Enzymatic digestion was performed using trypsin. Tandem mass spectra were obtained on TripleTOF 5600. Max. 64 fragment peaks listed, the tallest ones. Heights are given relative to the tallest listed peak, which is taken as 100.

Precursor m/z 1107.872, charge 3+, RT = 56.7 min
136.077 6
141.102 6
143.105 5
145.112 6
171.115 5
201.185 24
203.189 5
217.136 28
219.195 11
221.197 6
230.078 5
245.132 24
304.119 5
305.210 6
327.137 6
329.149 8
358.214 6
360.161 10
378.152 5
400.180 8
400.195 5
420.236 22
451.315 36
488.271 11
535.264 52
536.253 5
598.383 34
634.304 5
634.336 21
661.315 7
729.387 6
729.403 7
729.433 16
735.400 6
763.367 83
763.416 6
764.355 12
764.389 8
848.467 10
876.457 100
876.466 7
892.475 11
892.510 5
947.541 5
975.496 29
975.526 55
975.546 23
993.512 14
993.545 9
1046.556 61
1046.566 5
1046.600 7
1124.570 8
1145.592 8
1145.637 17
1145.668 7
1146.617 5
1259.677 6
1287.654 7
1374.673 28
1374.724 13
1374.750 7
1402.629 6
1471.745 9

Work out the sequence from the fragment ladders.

The 3+ precursor at m/z 1107.872 corresponds to a neutral mass of 3320.594 Da.

y-ion series, C-terminus onward, starting at 19.018 (water plus a proton):
y1 451.315: +432.297 = K(+304.21)
y2 598.383: +147.068 = F
y3 729.433: +131.050 = M
y5 993.545: +264.112 = a gap consistent with T + Y
y6 1124.570: +131.025 = M
Going from the last y ion to the whole peptide (MH+): 2197.03 = a gap (residues unknown)

b series, N-terminal residue first, counted from a proton (1.007):
b1 420.236: +419.229 = D with the terminal +304.21
b2 535.264: +115.028 = D
b3 634.336: +99.072 = V
b4 763.367: +129.031 = E
b5 876.466: +113.099 = L/I
b6 975.526: +99.060 = V
b7 1046.566: +71.040 = A
b8 1145.637: +99.071 = V
b9 1259.677: +114.040 = N
b10 1374.724: +115.047 = D

b 1374.724 plus y 1124.570 differs from the neutral mass plus two protons by 823.31 = a gap (residues unknown)

Reading, N- to C-terminus: (+304.21)-DDVELVAVND<gap 823.31>M<gap 264.112>MFK(+304.21) (unresolved stretches are given as masses). L is written for L/I.

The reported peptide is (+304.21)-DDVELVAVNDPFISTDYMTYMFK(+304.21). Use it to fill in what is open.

823.31: PFISTDY, 823.375 by calculation
264.112: TY, 264.111 by calculation
Whole peptide: calculated 3320.645 Da, measured 3320.594.

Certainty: high, 99%
Assigned peaks: 136.077 imm Y, 230.078 internal ND, 305.210 whole tag, 358.214 internal PFI, 400.180 internal AVND, 420.236 b_1, 451.315 y_1, 488.271 y_5-18(2+), 535.264 b_2, 598.383 y_2, 634.336 b_3, 661.315 internal PFISTD, 729.433 y_3, 763.367 b_4, 848.467 a_5, 876.466 b_5, 892.475 y_4, 975.526 b_6, 993.545 y_5, 1046.566 b_7, 1124.570 y_6, 1145.637 b_8, 1259.677 b_9, 1287.654 y_7, 1374.724 b_10, 1471.745 b_11